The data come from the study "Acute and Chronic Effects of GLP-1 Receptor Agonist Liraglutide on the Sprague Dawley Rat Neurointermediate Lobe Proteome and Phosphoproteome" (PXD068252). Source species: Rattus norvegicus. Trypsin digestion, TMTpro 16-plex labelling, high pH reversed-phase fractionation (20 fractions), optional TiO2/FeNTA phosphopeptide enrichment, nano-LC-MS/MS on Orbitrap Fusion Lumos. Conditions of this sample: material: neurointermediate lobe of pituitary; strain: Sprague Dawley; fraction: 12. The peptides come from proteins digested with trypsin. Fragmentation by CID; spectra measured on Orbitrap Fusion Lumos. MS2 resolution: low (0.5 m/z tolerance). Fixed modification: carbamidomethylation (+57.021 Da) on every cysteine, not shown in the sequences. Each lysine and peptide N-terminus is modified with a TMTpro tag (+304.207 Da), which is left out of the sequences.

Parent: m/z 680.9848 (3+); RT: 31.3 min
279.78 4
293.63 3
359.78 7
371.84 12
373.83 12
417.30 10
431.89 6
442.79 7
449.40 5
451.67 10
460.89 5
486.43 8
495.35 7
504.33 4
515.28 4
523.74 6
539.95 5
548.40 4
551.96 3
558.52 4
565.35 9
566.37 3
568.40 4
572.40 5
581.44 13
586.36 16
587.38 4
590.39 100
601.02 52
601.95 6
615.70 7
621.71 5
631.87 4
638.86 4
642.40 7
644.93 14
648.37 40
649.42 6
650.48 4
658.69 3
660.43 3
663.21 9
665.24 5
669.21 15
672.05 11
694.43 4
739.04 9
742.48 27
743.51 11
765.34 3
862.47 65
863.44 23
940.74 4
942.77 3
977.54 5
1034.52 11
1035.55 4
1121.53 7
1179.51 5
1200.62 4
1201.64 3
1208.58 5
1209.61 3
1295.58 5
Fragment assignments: 373.83 is b4^2 | 417.30 is b5^2 | 431.89 is y7^2 | 449.40 is b2 | 504.33 is b7^2 | 548.40 is y4-17 | 565.35 is y4 | 566.37 is y4 13C | 568.40 is b3-18 | 581.44 is b9-18^2 | 586.36 is b3 | 587.38 is b3 13C | 590.39 is b9^2 | 638.86 is b10^2 | 648.37 is y12^2 | 694.43 is y5 | 739.04 is b12^2 | 765.34 is y6 | 862.47 is y7 | 863.44 is y7 13C | 977.54 is y8 | 1034.52 is y9 | 1035.55 is y9 13C | 1121.53 is y10 | 1179.51 is b9 | 1208.58 is y11 | 1209.61 is y11 13C | 1295.58 is y12
Hits:
  GSHCSSSGDPAEYNLR [very high]
Modifications: only the fixed ones | Error: +1.7 ppm | Bonds covered: 11 of 15 | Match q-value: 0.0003 | From protein: Prelamin-A/C (Lmna, P48679) | Residues: 569-584 | Measured neutral mass: 2039.933 Da